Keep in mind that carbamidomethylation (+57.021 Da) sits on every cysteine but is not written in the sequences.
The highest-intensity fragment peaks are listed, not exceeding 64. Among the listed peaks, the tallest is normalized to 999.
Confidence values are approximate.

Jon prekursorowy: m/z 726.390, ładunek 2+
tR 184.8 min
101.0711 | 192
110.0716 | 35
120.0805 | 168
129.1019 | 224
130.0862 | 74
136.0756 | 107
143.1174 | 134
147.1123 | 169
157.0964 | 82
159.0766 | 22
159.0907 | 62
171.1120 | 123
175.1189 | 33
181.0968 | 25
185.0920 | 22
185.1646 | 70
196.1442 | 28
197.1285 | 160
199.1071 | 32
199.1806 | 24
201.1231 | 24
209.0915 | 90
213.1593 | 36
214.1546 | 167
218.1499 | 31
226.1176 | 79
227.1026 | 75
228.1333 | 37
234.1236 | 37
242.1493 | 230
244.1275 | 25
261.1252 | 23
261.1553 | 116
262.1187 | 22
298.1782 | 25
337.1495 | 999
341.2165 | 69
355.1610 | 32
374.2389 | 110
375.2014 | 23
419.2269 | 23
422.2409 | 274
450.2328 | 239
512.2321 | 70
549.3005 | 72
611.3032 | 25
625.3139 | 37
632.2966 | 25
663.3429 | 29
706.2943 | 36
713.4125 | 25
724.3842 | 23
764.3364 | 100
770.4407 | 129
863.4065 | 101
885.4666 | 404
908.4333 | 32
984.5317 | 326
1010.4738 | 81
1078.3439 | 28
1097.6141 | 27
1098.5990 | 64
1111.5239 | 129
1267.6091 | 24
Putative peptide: EPQIVN(deam)GPEILNK
Confidence: very high, 99%
Theoretical neutral mass: 1450.7668 Da; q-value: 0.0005; Precursor neutral mass: 1450.765 Da; Stretches of unproven order: E1-P2, P8-I10
Fragment assignments: {"101.0711": "immonium Q", "129.1019": "y1-H2O", "130.0862": "y1-NH3", "147.1123": "y1", "185.1646": "internal IV-CO", "199.1071": "a2", "209.0915": "b2-H2O", "213.1593": "internal IV", "214.1546": "internal QI-CO", "226.1176": "internal PQ", "227.1026": "b2", "228.1333": "internal LN", "242.1493": "internal QI", "244.1275": "y2-NH3", "261.1553": "y2", "337.1495": "b3-H2O", "341.2165": "internal QIV", "355.1610": "b3", "374.2389": "y3", "450.2328": "b4-H2O", "549.3005": "b5-H2O", "713.4125": "y6", "770.4407": "y7", "885.4666": "y8", "984.5317": "y9", "1097.6141": "y10"}

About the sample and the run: Organism: Trichoplax sp. H2. The enzyme used for digestion was trypsin. Run on Q Exactive, fragmented with HCD.